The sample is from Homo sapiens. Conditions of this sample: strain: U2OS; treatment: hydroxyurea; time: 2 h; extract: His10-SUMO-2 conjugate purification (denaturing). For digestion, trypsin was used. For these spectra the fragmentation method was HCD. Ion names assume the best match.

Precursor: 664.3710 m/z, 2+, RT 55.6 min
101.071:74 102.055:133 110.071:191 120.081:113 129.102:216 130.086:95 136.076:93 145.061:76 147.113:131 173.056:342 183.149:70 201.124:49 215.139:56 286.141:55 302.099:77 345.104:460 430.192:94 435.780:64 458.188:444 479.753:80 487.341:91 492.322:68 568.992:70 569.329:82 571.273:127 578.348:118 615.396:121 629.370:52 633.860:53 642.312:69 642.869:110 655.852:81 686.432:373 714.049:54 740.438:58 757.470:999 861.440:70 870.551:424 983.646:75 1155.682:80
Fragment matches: 101.071 = Imm-Q, 102.055 = Imm-E, 129.102 = y1-H2O+, 130.086 = y1-NH3+, 145.061 = a1+, 147.113 = y1+, 173.056 = b1+, 286.141 = internal-GDL, 345.104 = b3+, 430.192 = a4+, 435.780 = y8++, 458.188 = b4+, 487.341 = y4+, 492.322 = y9++, 571.273 = b5+, 578.348 = y11++, 615.396 = y5+, 642.312 = b6+, 655.852 = prec-NH3++, 686.432 = y6+, 740.438 = y7-NH3+, 757.470 = y7+, 870.551 = y8+, 983.646 = y9+, 1155.682 = y11+
Best candidate: [Carbamyl]-EGDLIAAQARLK
Confidence: 0.99
Molecular formula: C56H98N18O19
Calculated monoisotopic mass: 1326.7256 Da
Error: +1.4 ppm
Explained intensity: 80%
Bonds covered: 8 of 11
Source protein: Prelamin-A/C (LMNA, P02545)
Species: Homo sapiens
Observed mass: 1326.727 Da
Order taken from the database: G2-D3, A9-L11